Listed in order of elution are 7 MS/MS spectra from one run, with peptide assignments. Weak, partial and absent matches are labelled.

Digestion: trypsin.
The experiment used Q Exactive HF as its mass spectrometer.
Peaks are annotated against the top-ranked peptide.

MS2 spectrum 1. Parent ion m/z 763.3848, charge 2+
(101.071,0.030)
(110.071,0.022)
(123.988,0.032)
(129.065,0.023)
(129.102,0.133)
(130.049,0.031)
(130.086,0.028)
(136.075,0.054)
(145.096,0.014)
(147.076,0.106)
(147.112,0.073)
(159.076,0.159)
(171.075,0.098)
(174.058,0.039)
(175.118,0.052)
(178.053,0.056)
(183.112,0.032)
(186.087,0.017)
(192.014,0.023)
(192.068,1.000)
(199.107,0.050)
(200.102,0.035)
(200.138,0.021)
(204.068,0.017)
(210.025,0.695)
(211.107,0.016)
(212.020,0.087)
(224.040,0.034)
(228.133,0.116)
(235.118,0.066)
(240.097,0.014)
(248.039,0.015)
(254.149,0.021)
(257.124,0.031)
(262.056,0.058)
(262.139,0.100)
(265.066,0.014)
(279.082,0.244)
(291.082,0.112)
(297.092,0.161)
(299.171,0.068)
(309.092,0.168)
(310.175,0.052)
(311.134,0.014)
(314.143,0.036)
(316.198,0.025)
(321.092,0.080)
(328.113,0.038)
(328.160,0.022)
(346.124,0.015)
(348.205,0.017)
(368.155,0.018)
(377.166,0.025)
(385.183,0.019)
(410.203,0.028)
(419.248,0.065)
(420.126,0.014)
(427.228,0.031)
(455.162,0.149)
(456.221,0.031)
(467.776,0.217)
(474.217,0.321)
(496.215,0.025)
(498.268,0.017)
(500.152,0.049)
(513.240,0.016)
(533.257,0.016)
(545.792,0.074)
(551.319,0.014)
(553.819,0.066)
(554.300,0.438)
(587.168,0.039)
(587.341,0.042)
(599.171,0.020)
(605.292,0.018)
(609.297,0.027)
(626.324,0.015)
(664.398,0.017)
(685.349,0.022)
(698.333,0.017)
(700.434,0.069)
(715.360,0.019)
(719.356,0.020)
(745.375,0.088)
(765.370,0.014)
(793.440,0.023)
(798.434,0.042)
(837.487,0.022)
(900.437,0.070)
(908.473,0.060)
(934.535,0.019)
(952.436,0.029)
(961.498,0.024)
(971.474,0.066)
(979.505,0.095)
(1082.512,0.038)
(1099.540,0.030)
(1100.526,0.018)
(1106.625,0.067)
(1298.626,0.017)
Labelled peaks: 147.112 -> y1 | 262.139 -> y2 | 377.166 -> y3 | 474.217 -> y4 | 715.360 -> y6 | 900.437 -> y8 | 971.474 -> y9 | 1099.540 -> y10 | 1298.626 -> y12 | 228.133 -> b2 | 299.171 -> b3 | 427.228 -> b4 | 626.324 -> b6 | 129.102 -> y1-H2O | 130.086 -> y1-NH3 | 698.333 -> y6-NH3 | 1082.512 -> y10-NH3 | 605.292 -> y11-H2O²⁺ | 211.107 -> b2-NH3 | 410.203 -> b4-NH3 | 609.297 -> b6-NH3 | 200.138 -> a2 | 101.071 -> immonium Q
Best hit: LNAQQAGQQLPDDK, almost certain

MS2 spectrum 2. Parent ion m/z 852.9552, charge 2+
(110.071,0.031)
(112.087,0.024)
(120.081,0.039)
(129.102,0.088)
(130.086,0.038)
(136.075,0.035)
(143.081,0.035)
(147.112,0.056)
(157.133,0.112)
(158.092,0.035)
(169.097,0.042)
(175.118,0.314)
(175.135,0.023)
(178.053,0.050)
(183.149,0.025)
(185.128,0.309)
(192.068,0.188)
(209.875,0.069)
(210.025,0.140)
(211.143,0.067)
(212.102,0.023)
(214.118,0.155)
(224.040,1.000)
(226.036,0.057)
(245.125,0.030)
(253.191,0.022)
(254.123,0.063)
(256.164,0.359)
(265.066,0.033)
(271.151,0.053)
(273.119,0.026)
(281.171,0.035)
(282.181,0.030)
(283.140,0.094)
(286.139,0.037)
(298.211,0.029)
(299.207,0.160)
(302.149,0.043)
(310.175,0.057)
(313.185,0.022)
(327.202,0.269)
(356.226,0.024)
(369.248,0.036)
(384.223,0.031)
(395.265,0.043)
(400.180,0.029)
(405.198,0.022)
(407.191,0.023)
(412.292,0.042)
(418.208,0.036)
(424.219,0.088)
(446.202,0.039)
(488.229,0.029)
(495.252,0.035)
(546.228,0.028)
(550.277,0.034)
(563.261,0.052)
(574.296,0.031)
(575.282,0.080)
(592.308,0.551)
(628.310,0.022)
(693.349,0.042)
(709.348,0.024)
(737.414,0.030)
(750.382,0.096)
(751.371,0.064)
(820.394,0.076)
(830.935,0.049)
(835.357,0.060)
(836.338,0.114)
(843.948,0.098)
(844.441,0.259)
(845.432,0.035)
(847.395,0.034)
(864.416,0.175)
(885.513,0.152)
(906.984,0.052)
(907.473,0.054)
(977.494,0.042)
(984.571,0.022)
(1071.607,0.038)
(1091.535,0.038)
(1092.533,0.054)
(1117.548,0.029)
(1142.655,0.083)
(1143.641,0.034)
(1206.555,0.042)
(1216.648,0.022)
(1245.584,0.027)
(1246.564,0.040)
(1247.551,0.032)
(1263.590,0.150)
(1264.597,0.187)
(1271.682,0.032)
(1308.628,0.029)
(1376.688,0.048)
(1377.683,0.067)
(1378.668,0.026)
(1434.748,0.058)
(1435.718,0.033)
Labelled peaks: 175.118 -> y1 | 885.513 -> y9 | 984.571 -> y10 | 1071.607 -> y11 | 1142.655 -> y12 | 1271.682 -> y13 | 1434.748 -> y14 | 271.151 -> b2 | 563.261 -> b4 | 820.394 -> b7 | 1117.548 -> b10 | 1216.648 -> b11 | 158.092 -> y1-NH3 | 245.125 -> y2-NH3 | 254.123 -> b2-NH3 | 546.228 -> b4-NH3 | 550.277 -> b10-H2O²⁺ | 843.948 -> precursor-H2O²⁺ | 844.441 -> precursor-NH3²⁺ | 112.087 -> immonium R-NH3 | 136.075 -> immonium Y
Best hit: NRYEASVPTVVGAVSR, almost certain

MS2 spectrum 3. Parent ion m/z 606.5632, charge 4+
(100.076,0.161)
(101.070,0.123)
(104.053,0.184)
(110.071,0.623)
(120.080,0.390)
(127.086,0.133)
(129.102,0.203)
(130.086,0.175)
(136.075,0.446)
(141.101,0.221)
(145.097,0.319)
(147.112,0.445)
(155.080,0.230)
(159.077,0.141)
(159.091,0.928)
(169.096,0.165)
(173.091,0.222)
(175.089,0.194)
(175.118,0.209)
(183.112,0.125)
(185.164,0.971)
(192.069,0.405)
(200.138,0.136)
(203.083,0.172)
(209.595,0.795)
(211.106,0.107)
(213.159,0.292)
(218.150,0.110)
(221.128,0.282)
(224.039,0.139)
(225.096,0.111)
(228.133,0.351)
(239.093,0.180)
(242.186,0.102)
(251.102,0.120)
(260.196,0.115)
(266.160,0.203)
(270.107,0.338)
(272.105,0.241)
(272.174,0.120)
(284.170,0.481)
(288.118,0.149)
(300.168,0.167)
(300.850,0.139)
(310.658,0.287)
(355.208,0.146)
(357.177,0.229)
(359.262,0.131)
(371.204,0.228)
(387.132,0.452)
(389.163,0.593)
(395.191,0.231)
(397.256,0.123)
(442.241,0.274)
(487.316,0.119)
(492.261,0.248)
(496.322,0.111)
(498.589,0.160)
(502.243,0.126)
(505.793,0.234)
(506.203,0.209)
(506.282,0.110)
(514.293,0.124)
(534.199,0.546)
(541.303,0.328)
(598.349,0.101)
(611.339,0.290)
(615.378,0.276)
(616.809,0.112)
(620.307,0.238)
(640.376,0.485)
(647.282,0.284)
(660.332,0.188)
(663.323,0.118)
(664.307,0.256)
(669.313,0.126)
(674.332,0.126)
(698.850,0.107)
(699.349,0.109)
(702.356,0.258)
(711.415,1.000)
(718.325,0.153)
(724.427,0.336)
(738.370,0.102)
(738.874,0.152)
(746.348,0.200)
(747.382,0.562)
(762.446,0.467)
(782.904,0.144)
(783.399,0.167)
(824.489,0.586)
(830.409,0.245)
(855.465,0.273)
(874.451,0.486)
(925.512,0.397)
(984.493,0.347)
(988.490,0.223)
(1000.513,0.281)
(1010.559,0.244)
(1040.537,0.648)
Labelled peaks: 147.112 -> y1 | 218.150 -> y2 | 355.208 -> y3 | 492.261 -> y4 | 664.307 -> y6 | 874.451 -> y8 | 988.490 -> y9 | 698.850 -> y13²⁺ | 747.382 -> y14²⁺ | 498.589 -> y14³⁺ | 782.904 -> y15²⁺ | 213.159 -> b2 | 746.348 -> b6 | 129.102 -> y1-H2O | 130.086 -> y1-NH3 | 200.138 -> y2-H2O | 647.282 -> y6-NH3 | 738.370 -> y14-H2O²⁺ | 738.874 -> y14-NH3²⁺ | 185.164 -> a2 | 387.132 -> internal-PC[+71.0371]D | 534.199 -> internal-PC[+71.0371]DF | 718.325 -> internal-PC[+71.0371]DFIA | 110.071 -> immonium H | 120.080 -> immonium F | 699.349 -> y13²⁺+i | 783.399 -> y15²⁺+i
Best hit: LVPC[+71.0371]DFIAPAISHNPLGDHHAK, highly likely
Probable co-eluting peptide: MAWLAVVASHK/2 at m/z 606.83, with 203.083 -> b2 | 284.170 -> y2 | 371.204 -> y3 | 389.163 -> b3 | 442.241 -> y4 | 502.243 -> b4 | 541.303 -> y5 | 640.376 -> y6 | 711.415 -> y7

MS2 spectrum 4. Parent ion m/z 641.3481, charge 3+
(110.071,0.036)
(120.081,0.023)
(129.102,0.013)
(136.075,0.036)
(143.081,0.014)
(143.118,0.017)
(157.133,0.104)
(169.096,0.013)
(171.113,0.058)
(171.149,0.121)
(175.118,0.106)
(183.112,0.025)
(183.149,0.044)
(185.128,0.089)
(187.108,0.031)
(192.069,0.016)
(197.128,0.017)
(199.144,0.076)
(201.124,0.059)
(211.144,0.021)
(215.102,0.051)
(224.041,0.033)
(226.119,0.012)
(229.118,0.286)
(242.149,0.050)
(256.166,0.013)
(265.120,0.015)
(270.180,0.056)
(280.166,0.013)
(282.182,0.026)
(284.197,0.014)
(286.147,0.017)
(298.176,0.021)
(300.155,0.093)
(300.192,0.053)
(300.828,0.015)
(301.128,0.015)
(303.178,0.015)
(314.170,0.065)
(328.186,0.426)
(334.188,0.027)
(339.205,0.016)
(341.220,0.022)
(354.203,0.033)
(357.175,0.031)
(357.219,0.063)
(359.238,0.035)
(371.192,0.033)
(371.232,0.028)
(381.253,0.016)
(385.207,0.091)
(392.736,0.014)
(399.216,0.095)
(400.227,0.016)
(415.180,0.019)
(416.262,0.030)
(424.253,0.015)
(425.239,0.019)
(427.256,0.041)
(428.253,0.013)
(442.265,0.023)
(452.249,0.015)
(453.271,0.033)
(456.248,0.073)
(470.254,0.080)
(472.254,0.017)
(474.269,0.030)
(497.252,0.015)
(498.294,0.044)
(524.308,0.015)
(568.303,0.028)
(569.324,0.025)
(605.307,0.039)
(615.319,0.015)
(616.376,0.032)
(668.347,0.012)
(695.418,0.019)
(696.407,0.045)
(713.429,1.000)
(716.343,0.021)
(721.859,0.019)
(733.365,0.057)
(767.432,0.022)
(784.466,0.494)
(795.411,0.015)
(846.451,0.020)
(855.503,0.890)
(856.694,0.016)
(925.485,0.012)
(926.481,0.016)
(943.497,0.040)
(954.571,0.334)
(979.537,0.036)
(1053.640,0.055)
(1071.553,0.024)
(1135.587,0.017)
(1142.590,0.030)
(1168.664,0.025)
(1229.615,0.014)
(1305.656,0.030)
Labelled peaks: 175.118 -> y1 | 359.238 -> y3 | 474.269 -> y4 | 605.307 -> y5 | 733.365 -> y6 | 846.451 -> y7 | 943.497 -> y8 | 472.254 -> y8²⁺ | 1071.553 -> y10 | 1142.590 -> y11 | 1305.656 -> y12 | 721.859 -> y13²⁺ | 185.128 -> b2 | 284.197 -> b3 | 381.253 -> b4 | 979.537 -> b10 | 456.248 -> y4-H2O | 716.343 -> y6-NH3 | 925.485 -> y8-H2O | 926.481 -> y8-NH3 | 300.192 -> b6-H2O²⁺ | 157.133 -> a2 | 110.071 -> immonium H | 136.075 -> immonium Y
Best hit: AIVPVHYAGAPLQMDALR, highly likely
Probable co-eluting peptide: LDVVAAPSILQR/2 at m/z 641.38, with 229.118 -> b2 | 303.178 -> y2 | 328.186 -> b3 | 416.262 -> y3 | 427.256 -> b4 | 498.294 -> b5 | 569.324 -> b6 | 616.376 -> y5 | 713.429 -> y6 | 784.466 -> y7 | 855.503 -> y8 | 954.571 -> y9 | 1053.640 -> y10 | 1168.664 -> y11

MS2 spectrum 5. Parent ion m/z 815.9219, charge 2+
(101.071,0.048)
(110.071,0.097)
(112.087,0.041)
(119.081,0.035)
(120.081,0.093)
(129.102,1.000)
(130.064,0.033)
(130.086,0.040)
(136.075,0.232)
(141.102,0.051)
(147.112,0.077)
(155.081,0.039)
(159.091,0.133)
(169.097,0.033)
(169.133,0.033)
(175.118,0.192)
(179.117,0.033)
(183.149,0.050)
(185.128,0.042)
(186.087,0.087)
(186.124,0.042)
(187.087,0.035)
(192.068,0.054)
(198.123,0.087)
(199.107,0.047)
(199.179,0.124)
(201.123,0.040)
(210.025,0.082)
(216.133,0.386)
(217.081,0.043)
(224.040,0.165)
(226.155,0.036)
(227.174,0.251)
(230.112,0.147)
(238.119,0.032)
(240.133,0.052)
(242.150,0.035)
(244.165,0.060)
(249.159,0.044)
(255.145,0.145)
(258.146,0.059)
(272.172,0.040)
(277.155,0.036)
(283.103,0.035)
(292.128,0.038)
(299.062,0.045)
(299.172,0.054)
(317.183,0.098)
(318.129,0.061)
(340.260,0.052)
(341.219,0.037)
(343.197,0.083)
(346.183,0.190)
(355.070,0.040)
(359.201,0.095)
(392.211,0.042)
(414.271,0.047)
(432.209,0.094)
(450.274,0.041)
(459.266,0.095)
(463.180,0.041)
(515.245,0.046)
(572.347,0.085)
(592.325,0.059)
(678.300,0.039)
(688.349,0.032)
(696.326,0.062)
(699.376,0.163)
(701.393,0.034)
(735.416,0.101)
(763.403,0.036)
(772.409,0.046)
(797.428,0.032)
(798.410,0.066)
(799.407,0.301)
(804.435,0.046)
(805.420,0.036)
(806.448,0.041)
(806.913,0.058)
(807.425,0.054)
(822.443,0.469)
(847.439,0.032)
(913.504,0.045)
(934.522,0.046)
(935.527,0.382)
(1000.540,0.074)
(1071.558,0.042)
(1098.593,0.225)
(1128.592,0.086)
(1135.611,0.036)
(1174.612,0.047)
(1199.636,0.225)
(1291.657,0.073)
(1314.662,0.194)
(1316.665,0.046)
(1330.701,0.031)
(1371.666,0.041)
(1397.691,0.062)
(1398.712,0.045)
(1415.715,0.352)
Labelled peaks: 175.118 -> y1 | 346.183 -> y3 | 459.266 -> y4 | 572.347 -> y5 | 735.416 -> y6 | 822.443 -> y7 | 935.527 -> y8 | 1098.593 -> y9 | 1199.636 -> y10 | 1314.662 -> y11 | 1415.715 -> y12 | 772.409 -> y13²⁺ | 216.133 -> b2 | 317.183 -> b3 | 432.209 -> b4 | 696.326 -> b6 | 804.435 -> y7-H2O | 805.420 -> y7-NH3 | 1397.691 -> y12-H2O | 763.403 -> y13-H2O²⁺ | 198.123 -> b2-H2O | 199.107 -> b2-NH3 | 299.172 -> b3-H2O | 515.245 -> b5-H2O | 678.300 -> b6-H2O | 806.913 -> precursor-H2O²⁺ | 199.179 -> internal-LI-CO | 201.123 -> internal-IS | 217.081 -> internal-TD | 227.174 -> internal-LI | 249.159 -> internal-YI-CO | 277.155 -> internal-YI | 318.129 -> internal-TDT | 112.087 -> immonium R-NH3 | 136.075 -> immonium Y
Best hit: SKTDTYISYLIGNR, almost certain

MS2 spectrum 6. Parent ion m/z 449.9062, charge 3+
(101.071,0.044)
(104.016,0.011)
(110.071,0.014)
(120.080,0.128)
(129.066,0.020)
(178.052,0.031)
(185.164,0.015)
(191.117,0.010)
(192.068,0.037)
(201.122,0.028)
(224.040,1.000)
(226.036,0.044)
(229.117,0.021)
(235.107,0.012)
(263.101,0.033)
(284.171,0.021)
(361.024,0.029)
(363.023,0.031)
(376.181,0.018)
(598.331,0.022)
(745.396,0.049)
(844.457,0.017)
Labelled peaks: 284.171 -> y2 | 598.331 -> y5 | 745.396 -> y6 | 844.457 -> y7 | 129.066 -> b2 | 101.071 -> a2 | 110.071 -> immonium H | 120.080 -> immonium F
Best hit: GAFDLVFSNLHK, highly likely

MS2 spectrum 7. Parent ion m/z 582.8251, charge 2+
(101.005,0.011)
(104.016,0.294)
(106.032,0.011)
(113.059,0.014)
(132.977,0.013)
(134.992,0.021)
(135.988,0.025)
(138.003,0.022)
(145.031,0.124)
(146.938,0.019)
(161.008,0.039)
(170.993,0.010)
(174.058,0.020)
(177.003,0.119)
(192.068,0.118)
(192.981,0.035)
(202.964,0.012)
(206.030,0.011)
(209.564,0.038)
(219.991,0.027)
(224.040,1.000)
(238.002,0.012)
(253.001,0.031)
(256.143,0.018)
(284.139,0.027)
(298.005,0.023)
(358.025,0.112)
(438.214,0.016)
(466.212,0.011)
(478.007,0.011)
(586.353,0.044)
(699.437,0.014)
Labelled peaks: 586.353 -> y6 | 699.437 -> y7 | 466.212 -> b4 | 438.214 -> a4
Best hit: [Gln->pyro-Glu]-QAPWLPLATGK, about even